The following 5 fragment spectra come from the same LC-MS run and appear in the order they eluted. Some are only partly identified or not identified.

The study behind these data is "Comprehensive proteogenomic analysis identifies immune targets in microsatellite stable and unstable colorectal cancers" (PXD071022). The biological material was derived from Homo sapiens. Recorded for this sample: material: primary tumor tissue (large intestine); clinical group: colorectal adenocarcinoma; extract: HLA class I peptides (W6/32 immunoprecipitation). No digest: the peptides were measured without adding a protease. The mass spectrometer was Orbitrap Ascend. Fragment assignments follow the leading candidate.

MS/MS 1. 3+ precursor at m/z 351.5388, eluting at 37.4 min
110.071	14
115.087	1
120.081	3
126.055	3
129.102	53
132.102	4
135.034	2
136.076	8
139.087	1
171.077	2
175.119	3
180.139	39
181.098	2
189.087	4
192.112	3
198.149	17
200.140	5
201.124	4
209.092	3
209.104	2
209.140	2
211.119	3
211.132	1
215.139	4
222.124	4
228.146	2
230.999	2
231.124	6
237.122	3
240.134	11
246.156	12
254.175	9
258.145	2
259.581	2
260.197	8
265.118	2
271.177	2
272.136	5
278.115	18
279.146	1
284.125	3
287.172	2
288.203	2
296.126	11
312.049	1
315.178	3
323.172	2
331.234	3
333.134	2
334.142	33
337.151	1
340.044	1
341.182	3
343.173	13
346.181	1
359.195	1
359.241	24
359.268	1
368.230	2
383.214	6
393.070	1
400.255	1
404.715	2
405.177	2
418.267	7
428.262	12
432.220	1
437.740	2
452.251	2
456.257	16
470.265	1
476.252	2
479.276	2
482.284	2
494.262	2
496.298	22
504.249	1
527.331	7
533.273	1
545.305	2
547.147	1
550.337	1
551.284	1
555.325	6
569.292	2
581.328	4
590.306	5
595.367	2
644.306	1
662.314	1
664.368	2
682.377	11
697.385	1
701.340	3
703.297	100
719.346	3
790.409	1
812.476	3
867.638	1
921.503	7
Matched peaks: y1 +L at 132.102, y2 +K at 260.197, y3 +A at 331.234, y4 +S at 418.267, y5 +Y at 581.328, y6 +T at 682.377, y8++ +EK at 470.265, b8 at 921.503, y4-H2O at 400.255, y4-NH3++ at 201.124, y6-H2O at 664.368, b8-H2O++ at 452.251, a2 at 215.139, immonium Y at 136.076
ID: LEKTYSAKL
Confidence: fairly high
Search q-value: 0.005
Probably co-isolated: RDALVHARL, charge 3, m/z 350.88; its peaks: b2 at 272.136, y2 at 288.203, b3 at 343.173, y3 at 359.241, b4 at 456.257, y4 at 496.298, b5 at 555.325, y5 at 595.367

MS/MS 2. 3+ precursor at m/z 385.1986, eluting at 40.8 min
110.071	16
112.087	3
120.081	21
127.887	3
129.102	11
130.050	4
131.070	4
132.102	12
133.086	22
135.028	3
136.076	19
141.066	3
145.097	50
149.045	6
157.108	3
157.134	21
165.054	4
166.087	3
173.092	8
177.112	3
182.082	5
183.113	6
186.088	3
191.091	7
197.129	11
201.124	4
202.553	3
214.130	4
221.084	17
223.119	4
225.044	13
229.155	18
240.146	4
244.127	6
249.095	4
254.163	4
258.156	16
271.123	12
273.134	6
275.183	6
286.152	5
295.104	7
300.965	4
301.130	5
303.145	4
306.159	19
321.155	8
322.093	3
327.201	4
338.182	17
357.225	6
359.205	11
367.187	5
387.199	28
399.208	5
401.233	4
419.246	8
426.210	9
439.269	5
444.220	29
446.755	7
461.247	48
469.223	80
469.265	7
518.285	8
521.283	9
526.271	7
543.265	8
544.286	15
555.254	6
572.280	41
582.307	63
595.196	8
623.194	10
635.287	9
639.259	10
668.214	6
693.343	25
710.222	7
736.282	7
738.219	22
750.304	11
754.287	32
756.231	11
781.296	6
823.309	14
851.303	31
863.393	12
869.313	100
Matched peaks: y1 +Y at 182.082, y2 +R at 338.182, y3 +M at 469.223, y4 +L at 582.307, b2 +RT at 258.156, b3 +E at 387.199, b4 +G at 444.220, b5 +Q at 572.280, y2-NH3 at 321.155, y5-NH3 at 693.343, b2-H2O at 240.146, b4-H2O at 426.210, b5-NH3 at 555.254, a3 at 359.205, a5 at 544.286, int LMR at 401.233, immonium R-NH3 at 112.087, immonium Y at 136.076
ID: RTEGQLMRY
Confidence: high
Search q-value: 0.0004

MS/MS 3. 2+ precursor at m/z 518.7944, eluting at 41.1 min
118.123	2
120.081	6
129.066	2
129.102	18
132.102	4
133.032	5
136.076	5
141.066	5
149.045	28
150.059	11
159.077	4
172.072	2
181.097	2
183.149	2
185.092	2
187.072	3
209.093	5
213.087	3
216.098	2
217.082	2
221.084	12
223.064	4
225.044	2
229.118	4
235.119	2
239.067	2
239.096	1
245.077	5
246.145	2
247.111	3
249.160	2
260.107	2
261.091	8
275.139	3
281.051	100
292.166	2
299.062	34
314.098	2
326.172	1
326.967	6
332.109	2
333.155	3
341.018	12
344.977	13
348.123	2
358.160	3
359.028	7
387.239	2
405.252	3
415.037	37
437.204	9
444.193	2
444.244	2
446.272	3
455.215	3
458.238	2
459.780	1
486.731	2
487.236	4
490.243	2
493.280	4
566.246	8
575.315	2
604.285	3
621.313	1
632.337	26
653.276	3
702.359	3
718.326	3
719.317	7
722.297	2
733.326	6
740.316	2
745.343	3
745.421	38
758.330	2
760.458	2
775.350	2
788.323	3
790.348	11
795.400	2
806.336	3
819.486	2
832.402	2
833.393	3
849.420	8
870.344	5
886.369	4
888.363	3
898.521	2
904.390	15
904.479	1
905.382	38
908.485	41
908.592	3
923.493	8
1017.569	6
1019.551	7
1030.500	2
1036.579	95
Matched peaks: y1 +L at 132.102, y4 +SAR at 446.272, y5 +E at 575.315, y6 +G at 632.337, y7 +I at 745.421, y8 +Y at 908.485, b2 +KY at 292.166, b3 +I at 405.252, b2-NH3 at 275.139, b3-H2O at 387.239, b8-H2O++ at 444.244, parent at 1036.579, immonium Y at 136.076
ID: KYIGESARL
Confidence: high
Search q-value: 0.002
Probably co-isolated: GEFRNEGNL, charge 2, m/z 518.25; its peaks: b2 at 187.072, y2 at 246.145, b4 at 490.243, b5 at 604.285, b6 at 733.326, b7 at 790.348, y7 at 849.420, b8 at 904.390

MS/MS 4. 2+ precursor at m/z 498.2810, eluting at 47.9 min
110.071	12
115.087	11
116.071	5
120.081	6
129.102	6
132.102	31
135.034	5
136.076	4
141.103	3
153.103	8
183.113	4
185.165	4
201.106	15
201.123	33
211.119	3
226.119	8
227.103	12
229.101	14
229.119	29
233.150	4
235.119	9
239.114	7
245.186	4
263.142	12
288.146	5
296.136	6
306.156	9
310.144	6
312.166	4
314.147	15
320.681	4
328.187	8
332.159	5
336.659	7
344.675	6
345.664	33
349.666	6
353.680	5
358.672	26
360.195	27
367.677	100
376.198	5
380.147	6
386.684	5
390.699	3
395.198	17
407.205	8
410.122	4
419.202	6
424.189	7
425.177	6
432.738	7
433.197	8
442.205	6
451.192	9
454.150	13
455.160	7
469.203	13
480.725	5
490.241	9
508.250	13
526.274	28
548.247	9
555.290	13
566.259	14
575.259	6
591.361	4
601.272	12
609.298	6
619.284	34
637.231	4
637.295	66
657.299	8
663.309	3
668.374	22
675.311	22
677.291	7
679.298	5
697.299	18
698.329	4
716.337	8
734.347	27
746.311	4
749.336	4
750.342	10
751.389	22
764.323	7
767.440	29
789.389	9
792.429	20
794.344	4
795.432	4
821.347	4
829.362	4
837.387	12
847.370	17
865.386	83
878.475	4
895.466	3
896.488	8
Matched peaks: y3 +HSA at 314.147, y4 +Q at 442.205, y5 +L at 555.290, y6 +I at 668.374, y7 +V at 767.440, y8 +E at 896.488, b2 +VE at 229.119, b3 +V at 328.187, y3-H2O at 296.136, y4-H2O at 424.189, y4-NH3 at 425.177, y8-H2O at 878.475, a2 at 201.123, immonium H at 110.071
ID: VEVILQHSA
Confidence: high
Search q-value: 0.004

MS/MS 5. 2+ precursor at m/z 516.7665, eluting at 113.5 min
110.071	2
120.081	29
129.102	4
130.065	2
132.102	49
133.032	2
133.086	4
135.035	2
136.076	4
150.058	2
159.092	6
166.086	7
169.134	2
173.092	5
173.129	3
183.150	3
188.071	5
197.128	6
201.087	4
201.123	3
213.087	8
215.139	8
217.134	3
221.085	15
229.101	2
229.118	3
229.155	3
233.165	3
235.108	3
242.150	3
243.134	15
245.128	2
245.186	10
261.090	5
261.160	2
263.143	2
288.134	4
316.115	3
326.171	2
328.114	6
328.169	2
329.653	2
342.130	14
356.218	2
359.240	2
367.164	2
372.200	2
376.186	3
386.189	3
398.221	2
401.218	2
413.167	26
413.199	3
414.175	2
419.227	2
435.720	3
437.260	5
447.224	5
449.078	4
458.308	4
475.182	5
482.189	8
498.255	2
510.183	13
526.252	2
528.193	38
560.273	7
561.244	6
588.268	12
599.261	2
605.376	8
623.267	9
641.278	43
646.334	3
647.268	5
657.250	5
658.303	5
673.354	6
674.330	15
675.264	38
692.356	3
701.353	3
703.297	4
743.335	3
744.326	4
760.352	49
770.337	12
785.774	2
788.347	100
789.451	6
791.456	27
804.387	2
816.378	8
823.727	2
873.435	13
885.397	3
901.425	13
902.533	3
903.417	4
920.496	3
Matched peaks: y1 +L at 132.102, y2 +I at 245.186, b3 +DAE at 316.115, b5 +DP at 528.193, b6 +L at 641.278, b7 +F at 788.347, b8 +I at 901.425, b5-H2O at 510.183, b6-H2O at 623.267, b7-H2O at 770.337, a7 at 760.352, a8 at 873.435, int DPL at 326.171, int EDP at 342.130, int AEDP at 413.167, immonium F at 120.081
ID: DAEDPLFIL
Confidence: medium